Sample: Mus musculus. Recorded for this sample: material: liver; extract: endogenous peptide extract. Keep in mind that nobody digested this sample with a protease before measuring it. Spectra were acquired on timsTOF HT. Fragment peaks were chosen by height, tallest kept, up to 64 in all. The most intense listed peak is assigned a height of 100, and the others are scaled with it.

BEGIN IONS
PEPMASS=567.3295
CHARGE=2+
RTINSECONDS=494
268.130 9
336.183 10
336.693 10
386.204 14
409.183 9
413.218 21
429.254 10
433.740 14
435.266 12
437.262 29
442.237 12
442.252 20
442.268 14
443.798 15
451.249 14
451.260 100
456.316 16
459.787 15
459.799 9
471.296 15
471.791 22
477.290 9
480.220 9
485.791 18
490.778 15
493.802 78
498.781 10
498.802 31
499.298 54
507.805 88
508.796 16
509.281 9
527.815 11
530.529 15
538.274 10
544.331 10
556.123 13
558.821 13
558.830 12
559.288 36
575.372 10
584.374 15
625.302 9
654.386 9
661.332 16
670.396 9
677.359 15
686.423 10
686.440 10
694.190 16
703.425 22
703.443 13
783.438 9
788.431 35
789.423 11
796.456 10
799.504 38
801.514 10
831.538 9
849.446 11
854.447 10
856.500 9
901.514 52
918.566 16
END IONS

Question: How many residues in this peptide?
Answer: 10 residues long.

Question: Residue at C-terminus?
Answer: T = threonine.

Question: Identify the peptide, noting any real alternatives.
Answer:
- TNSKQTKLLT | near certain, 99%

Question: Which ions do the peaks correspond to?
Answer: 386.204 [b7-NH3++], 413.218 [b4-H2O+], 442.252 [b8-H2O++], 451.260 [b8++], 456.316 [y4-H2O+], 459.787 [y8++], 471.296 [int. QTKL], 498.802 [b9-H2O++], 499.298 [b9-NH3++], 507.805 [b9++], 558.821 [prec-NH3++], 559.288 [b5+], 575.372 [y5+], 686.423 [y6-NH3+], 703.443 [y6+], 788.431 [b7+], 831.538 [y7+], 901.514 [b8+], 918.566 [y8+]

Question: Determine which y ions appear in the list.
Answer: y5, y6, y7 and y8.